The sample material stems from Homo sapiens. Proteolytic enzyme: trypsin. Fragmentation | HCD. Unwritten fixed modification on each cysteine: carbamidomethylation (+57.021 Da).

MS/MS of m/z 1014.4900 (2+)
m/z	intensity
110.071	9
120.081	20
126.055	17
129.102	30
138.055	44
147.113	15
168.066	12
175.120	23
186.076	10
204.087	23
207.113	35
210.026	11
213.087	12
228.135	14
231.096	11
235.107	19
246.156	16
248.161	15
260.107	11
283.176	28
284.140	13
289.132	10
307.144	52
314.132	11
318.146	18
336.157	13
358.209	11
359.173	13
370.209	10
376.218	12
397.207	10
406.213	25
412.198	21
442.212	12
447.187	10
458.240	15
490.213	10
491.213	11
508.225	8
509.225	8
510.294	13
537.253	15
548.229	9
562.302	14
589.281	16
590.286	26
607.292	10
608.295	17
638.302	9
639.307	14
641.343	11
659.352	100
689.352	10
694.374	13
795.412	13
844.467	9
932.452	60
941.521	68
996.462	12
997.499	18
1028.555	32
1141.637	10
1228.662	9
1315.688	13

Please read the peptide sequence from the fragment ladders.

Precursor m/z 1014.4900, charge 2+, neutral mass 2026.965 Da.

y ions, from the C-terminus, starting at water plus a proton (19.018):
y1 147.113: +128.095 = K
y2 248.161: +101.048 = T
y3 376.218: +128.057 = Q
y4 562.302: +186.084 = W
y5 659.352: +97.050 = P
y7 844.467: +185.115 = a mass that would fit G + K
y8 941.521: +97.054 = P
y9 1028.555: +87.034 = S
y10 1141.637: +113.082 = L/I
y11 1228.662: +87.025 = S
y12 1315.688: +87.026 = S
Whole peptide (MH+) minus the last y ion: 712.28 = a gap, left open

The b series goes from the N-terminus, and its starting value is a proton (1.007):
b2 235.107: +234.100 = a mass that would fit A + Y, or F + S, or H + P
b3 336.157: +101.050 = T

From b 336.157, y 1315.688 and the neutral mass: 377.13 = a gap, left open

Sequence with mass gaps: [234.100 Da]T[377.13 Da]SSLSP[185.115 Da]PWQTK. L is written for L/I.

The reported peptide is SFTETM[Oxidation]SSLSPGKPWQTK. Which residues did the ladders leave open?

234.100 = SF (calculated 234.100)
377.13 = ETM[Oxidation] (calculated 377.126)
185.115 = GK (calculated 185.116)
The peptide's calculated mass is 2026.967 Da.

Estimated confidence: 0.99
Matched peaks: {"y1 +K": 147.11, "y2 +T": 248.16, "y3 +Q": 376.22, "y4 +W": 562.30, "y5 +P": 659.35, "y7 +GK": 844.47, "y8 +P": 941.52, "y9 +S": 1028.56, "y10 +L": 1141.64, "y11 +S": 1228.66, "y12 +S": 1315.69, "b2 +SF": 235.11, "b3 +T": 336.16, "y1-18": 129.10, "y3-18": 358.21, "y5-18": 641.34, "b3-18": 318.15, "b4-18": 447.19, "b5-18": 548.23, "a2": 207.11, "internal-PGK": 283.18, "internal-SPGK": 370.21, "internal-PWQ": 412.20, "imm. F": 120.08}